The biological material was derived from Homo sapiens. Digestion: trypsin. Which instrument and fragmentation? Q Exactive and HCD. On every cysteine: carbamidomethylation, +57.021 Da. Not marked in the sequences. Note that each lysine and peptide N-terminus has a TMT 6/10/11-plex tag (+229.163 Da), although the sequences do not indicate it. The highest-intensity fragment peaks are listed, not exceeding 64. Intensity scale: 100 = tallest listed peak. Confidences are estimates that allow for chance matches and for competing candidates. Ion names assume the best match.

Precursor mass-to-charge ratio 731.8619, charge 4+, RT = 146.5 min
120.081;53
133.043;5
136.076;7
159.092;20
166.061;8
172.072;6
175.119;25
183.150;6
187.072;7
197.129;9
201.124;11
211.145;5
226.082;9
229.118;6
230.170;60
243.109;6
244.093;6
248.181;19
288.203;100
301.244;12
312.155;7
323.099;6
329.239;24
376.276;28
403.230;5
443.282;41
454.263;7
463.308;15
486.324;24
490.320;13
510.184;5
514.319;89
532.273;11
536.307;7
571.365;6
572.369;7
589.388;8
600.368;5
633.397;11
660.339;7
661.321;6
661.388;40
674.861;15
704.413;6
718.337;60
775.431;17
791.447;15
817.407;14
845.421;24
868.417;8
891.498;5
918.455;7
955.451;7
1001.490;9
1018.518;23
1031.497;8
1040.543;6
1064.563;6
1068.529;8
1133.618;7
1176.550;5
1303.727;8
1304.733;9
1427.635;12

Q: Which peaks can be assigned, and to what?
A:
y1 +R 175.119
y2 +I 288.203
y3 +D 403.230
y4 +E 532.273
y5 +E 661.321
y6 +G 718.337
y7 +V 817.407
y8 +T 918.455
y10 +EE 1176.550
b1 +V 329.239
b2 +N 443.282
b3 +A 514.319
b4 +F 661.388
b5 +N 775.431
b7 +QD 1018.518
b7-NH3 1001.490
a1 301.244
a3 486.324
a4 633.397
internal GE 187.072
internal TV 201.124
internal DI 229.118
internal NQ 243.109
internal QD 244.093
imm F 120.081
cleaved tag 230.170

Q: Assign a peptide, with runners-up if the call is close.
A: VNAFNQDITALM(+15.99)QGEETVGEEDIR
How sure: very strong, 99%